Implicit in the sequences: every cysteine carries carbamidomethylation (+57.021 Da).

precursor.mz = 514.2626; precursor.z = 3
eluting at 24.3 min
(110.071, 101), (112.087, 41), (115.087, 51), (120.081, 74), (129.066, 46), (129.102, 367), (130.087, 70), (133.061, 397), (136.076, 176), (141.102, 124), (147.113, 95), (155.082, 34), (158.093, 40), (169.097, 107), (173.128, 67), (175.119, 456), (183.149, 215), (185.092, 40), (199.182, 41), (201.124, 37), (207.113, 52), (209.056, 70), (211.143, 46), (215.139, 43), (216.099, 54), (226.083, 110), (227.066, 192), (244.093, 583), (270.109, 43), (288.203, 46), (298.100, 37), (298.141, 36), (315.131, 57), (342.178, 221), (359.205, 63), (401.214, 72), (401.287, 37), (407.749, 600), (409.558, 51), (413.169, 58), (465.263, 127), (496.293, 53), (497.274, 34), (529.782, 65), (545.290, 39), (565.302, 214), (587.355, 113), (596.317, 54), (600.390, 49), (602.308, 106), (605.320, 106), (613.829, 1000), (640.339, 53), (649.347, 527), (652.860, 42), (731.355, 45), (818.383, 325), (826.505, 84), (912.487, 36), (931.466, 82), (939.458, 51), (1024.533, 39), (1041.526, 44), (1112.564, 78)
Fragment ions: 175.119 -> y1, 288.203 -> y2, 401.287 -> y3, 587.355 -> y5, 407.749 -> y7++, 465.263 -> y8++, 529.782 -> y9++, 565.302 -> y10++, 613.829 -> y11++, 409.558 -> y11+++, 649.347 -> y12++, 244.093 -> b2, 315.131 -> b3, 158.093 -> y1-NH3, 912.487 -> y8-NH3, 1041.526 -> y9-NH3, 1112.564 -> y10-NH3, 605.320 -> y11-NH3++, 640.339 -> y12-H2O++, 226.083 -> b2-H2O, 227.066 -> b2-NH3, 298.100 -> b3-NH3, 216.099 -> a2, 141.102 -> internal AP-CO, 169.097 -> internal AP, 298.141 -> internal PAE, 413.169 -> internal PAED, 112.087 -> imm. R-NH3
Peptide candidates:
1. DQAPAEDARGEIIR, 99%
Mods: none
Elemental formula: C63H105N21O24
Calculated monoisotopic mass: 1539.7641 Da
Measured neutral mass: 1539.766 Da
Residues whose order the peaks leave open: D1-Q2, A8-R9, G10-E11

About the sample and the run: Experimental condition: run type: standard. The peptide ions were fragmented by HCD. These are synthetic peptides, not a digest.